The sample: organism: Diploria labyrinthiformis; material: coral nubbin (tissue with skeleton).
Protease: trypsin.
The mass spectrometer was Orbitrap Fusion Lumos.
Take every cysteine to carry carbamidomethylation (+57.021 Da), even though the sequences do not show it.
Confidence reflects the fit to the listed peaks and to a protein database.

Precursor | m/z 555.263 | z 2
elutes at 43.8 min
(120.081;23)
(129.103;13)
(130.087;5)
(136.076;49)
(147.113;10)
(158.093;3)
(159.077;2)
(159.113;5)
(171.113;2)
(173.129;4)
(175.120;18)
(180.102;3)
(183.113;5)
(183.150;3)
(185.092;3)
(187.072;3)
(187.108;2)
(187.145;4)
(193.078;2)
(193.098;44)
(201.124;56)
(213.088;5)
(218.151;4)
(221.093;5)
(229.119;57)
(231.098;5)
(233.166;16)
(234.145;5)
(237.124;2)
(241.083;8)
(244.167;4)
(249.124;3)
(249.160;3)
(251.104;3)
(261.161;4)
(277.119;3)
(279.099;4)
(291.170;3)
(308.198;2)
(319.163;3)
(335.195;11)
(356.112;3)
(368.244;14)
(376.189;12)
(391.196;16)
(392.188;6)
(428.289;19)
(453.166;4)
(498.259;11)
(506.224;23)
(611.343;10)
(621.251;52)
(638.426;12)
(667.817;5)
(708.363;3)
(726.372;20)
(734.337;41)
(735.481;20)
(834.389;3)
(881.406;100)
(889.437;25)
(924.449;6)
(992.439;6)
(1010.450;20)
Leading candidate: VEFLDDTN(deam)R, 98%
Modifications: deamidation on N8
Molecular formula: C47H72N12O19
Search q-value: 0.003
Explained peaks: 881.406 -> y7 | 229.119 -> b2 | 201.124 -> a2 | 621.251 -> y5 | 734.337 -> y6 | 506.224 -> y4 | 120.081 -> imm F | 1010.450 -> y8 | 175.120 -> y1 | 391.196 -> y3 | 233.166 -> int FL-CO | 376.189 -> b3 | 992.439 -> y8-H2O | 261.161 -> int FL | 249.124 -> int EF-CO | 158.093 -> y1-NH3 | 277.119 -> int EF